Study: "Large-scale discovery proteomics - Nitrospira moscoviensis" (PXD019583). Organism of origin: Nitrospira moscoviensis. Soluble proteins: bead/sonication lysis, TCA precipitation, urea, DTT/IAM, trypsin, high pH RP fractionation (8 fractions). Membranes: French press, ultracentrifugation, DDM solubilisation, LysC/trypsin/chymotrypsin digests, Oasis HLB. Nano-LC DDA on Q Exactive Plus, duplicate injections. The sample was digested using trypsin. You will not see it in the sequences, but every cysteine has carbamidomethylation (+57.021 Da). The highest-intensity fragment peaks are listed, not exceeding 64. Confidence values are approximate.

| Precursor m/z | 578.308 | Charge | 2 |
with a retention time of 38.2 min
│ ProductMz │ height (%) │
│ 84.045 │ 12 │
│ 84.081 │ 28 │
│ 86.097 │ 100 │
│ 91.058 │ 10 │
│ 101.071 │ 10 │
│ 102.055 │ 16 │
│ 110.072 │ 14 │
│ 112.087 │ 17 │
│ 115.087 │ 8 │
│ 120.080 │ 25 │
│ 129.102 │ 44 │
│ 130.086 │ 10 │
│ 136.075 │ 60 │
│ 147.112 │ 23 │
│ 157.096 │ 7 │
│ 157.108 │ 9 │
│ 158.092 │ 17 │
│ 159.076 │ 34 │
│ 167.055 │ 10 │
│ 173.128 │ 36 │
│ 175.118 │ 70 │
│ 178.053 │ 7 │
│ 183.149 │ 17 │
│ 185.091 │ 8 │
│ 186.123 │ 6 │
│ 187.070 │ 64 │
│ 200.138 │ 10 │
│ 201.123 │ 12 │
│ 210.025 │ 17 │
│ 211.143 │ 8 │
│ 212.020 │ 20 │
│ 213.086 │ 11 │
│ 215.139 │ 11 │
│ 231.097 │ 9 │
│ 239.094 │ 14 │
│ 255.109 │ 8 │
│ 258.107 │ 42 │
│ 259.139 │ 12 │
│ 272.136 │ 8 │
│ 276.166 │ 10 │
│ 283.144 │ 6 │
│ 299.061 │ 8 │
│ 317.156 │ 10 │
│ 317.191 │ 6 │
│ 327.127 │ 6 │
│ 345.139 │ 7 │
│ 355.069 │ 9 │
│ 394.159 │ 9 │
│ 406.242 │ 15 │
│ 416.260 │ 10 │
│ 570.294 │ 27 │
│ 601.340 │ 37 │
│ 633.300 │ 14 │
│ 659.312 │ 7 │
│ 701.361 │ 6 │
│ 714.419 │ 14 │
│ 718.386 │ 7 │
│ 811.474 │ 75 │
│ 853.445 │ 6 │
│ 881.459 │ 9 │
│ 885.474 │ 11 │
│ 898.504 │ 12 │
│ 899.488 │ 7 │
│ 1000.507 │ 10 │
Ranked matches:
1) DAASPLGQVAAR: firm, 99%
Modified residues: none
Explained intensity: 51%
Bond coverage: 8 of 11
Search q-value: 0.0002
Protein: Putative Peptidase M (NITMOv2_4439, A0A0K2GIM5)
Protein's organism: Nitrospira moscoviensis
Precursor neutral mass: 1154.601 Da
Peaks accounted for: 84.045 is immonium Q-NH3; 86.097 is immonium L/I; 101.071 is immonium Q; 112.087 is immonium R-NH3; 157.096 is internal-SP-CO; 157.108 is y1-H2O; 158.092 is y1-NH3; 159.076 is a2; 175.118 is y1; 183.149 is internal-PL-CO; 185.091 is internal-SP; 187.070 is b2; 211.143 is internal-PL; 258.107 is b3; 317.191 is y3; 327.127 is b4-H2O; 345.139 is b4; 406.242 is y8²⁺; 416.260 is y4; 601.340 is y6; 714.419 is y7; 811.474 is y8; 898.504 is y9